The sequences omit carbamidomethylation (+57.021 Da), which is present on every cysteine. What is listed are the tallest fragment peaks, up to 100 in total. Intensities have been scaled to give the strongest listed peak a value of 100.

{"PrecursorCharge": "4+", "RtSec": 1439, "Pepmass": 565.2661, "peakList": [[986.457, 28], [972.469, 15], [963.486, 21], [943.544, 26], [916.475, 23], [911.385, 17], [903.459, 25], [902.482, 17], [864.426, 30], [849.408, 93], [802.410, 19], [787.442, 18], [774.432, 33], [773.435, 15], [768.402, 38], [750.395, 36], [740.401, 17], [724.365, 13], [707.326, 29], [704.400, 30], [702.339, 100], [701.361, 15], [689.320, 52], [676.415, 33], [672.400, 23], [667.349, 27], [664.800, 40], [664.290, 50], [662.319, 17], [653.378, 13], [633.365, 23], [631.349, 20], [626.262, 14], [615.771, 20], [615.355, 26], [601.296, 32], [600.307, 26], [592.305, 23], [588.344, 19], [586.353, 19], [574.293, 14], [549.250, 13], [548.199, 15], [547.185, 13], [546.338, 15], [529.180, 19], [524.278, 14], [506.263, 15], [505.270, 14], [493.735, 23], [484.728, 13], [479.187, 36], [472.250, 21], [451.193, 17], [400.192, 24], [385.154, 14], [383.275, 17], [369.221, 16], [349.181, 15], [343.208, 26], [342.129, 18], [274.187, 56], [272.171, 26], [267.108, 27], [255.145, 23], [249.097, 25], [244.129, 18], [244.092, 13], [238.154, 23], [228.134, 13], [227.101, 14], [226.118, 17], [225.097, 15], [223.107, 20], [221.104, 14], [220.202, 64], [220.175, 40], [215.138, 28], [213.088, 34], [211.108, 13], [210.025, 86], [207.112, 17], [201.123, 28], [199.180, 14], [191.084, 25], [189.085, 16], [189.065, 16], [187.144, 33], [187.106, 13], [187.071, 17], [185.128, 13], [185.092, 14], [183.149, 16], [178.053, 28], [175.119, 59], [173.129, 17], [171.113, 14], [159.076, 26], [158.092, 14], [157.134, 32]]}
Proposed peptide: DQRPLGTYPDEHFTEEAPR [secure, 99%]
Chemical formula: C98H144N28O34
Backbone bonds with an ion: 13 of 18
Order taken from the database: D1-Q2, P4-G6, Y8-P9, D10-E11
Ions assigned:
ion	m/z
y1-NH3+	158.092
y1+	175.119
b2+	244.092
y2-NH3+	255.145
y2+	272.171
internal PDE	342.129
y3+	343.208
b3+	400.192
y4+	472.250
internal PDEH	479.187
y8-H2O++	484.728
y8++	493.735
y9-H2O++	549.250
y5+	601.296
y10++	615.771
b6+	667.349
y6+	702.339
a7+	740.401
b7+	768.402
y7+	849.408
y8+	986.457

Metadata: The digesting enzyme was trypsin. The measurements used Q Exactive HF as the mass spectrometer and HCD for fragmentation.